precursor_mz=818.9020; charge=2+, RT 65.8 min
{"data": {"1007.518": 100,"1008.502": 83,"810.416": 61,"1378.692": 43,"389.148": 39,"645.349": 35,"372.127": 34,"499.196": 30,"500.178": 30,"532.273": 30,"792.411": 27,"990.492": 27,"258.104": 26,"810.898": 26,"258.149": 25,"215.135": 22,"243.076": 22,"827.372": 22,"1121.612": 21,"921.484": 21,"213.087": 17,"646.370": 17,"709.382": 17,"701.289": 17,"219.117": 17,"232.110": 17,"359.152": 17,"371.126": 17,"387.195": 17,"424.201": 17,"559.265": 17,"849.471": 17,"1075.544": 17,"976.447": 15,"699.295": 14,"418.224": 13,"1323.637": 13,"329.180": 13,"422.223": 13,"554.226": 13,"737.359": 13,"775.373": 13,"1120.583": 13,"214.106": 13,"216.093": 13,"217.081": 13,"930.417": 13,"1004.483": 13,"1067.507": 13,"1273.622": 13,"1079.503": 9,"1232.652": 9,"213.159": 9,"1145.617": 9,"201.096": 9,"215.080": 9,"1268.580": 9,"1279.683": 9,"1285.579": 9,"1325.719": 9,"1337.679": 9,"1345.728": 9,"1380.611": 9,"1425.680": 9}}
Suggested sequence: QMEQISQFLNAAEK
Match confidence: 99%
Modifications: none | Mass error: -2.0 ppm | Matched intensity: 38% | Bond coverage: 7 of 13 | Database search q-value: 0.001 | Measured neutral mass: 1635.789 Da
Ion assignments:
y4 418.224
y5 532.273
y6 645.349
y7 792.411
y9 1007.518
y10 1120.583
b3 389.148
y2-H2O 258.149
y3-H2O 329.180
y9-NH3 990.492
b2-NH3 243.076
b3-NH3 372.127
b4-H2O 499.196
b4-NH3 500.178
b6-H2O 699.295
b7-H2O 827.372
a2 232.110

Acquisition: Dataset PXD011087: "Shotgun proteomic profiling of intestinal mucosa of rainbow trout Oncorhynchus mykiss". Organism: Oncorhynchus mykiss. Conditions of this sample: material: posterior intestinal mucosa; treatment: Yersinia ruckeri biotype 2 (A7959-11) bath exposure; time: 3 days post exposure; extract: FASP tryptic digest. Peptides were produced with trypsin as the protease. The mass spectrometer was TripleTOF 5600.